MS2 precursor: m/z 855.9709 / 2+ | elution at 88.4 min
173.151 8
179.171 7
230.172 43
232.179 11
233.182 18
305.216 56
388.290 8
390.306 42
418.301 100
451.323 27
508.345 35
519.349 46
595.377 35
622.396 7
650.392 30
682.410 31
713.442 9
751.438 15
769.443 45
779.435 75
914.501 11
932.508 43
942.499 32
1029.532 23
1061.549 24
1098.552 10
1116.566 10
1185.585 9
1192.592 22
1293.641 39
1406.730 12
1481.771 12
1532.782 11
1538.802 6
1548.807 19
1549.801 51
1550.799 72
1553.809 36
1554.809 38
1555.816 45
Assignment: [+304.2071]-ITMEYSSSGK[+304.2071] (confident, 99%)
Modified residues: a TMTpro tag on the N-terminus and a TMTpro tag on K10 | Calculated mass: 1709.9155 Da | Precursor mass error: +6.9 ppm | Bond coverage: 9 of 9 | Protein match: G-rich sequence factor 1 (Grsf1, Q8C5Q4) | Residues: 428-437 | Protein's organism: Mus musculus | Neutral mass: 1709.927 Da | Order not shown by the fragments: none
Interpreted peaks: 305.216 -> intact tag, 390.306 -> a1, 418.301 -> b1, 451.323 -> y1, 508.345 -> y2, 519.349 -> b2, 595.377 -> y3, 622.396 -> a3, 650.392 -> b3, 682.410 -> y4, 751.438 -> y5-H2O, 769.443 -> y5, 779.435 -> b4, 914.501 -> y6-H2O, 932.508 -> y6, 942.499 -> b5, 1029.532 -> b6, 1061.549 -> y7, 1098.552 -> b7-H2O, 1116.566 -> b7, 1185.585 -> b8-H2O, 1192.592 -> y8, 1293.641 -> y9

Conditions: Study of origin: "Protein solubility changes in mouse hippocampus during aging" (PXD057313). The sample originates from Mus musculus. Sample details: run type: fraction series; material: hippocampus; fraction: 6. Digestion: trypsin. The measurements used Orbitrap Exploris 480 as the mass spectrometer and HCD for fragmentation.